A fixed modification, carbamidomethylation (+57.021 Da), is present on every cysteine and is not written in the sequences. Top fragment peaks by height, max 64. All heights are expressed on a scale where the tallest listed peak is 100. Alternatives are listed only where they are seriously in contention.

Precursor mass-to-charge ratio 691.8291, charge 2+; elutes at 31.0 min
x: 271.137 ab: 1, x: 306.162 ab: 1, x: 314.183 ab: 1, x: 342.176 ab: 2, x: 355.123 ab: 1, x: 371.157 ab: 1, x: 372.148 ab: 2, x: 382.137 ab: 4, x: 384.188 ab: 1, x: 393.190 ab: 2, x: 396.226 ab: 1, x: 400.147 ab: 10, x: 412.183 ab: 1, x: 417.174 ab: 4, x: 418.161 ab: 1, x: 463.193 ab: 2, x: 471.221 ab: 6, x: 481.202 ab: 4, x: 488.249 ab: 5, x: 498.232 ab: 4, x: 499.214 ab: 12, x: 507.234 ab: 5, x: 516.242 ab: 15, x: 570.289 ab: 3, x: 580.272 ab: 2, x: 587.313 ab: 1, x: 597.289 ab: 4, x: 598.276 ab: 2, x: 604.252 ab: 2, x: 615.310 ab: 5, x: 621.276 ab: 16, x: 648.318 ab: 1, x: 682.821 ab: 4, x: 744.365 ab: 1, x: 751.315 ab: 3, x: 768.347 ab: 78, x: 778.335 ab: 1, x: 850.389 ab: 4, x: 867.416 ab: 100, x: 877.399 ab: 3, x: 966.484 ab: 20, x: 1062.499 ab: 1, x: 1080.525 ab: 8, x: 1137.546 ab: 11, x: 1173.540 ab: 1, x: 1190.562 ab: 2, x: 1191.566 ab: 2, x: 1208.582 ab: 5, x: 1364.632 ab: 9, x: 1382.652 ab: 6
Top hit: SSAGNVVFNNSMR
Confidence in the match: 99%
Lower-ranked matches: nothing close
Calculated mass: 1381.6408 Da
Error: +2.0 ppm
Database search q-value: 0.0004
Cleavage: one end was not made by the enzyme
Assignments:
mz,ion
306.16,y2
393.19,y3
507.23,y4
621.28,y5
768.35,y6
867.42,y7
966.48,y8
1080.53,y9
1137.55,y10
1208.58,y11
648.32,y12²⁺
417.17,b5
516.24,b6
615.31,b7
604.25,y5-NH3
751.32,y6-NH3
850.39,y7-NH3
1190.56,y11-H2O
1191.57,y11-NH3
400.15,b5-NH3
498.23,b6-H2O
499.21,b6-NH3
598.28,b7-NH3
744.37,b8-H2O
488.25,a6
587.31,a7
682.82,p-H2O²⁺
1382.65,p
342.18,internal AGNV
463.19,internal FNNS

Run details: Material from Chryseobacterium nematophagum was analysed. The sample: material: culture supernatant (secreted proteins); genotype: wild type; time: overnight culture; extract: TCA precipitation. Enzyme used for proteolysis: trypsin. The mass spectrometer used for acquisition was timsTOF HT.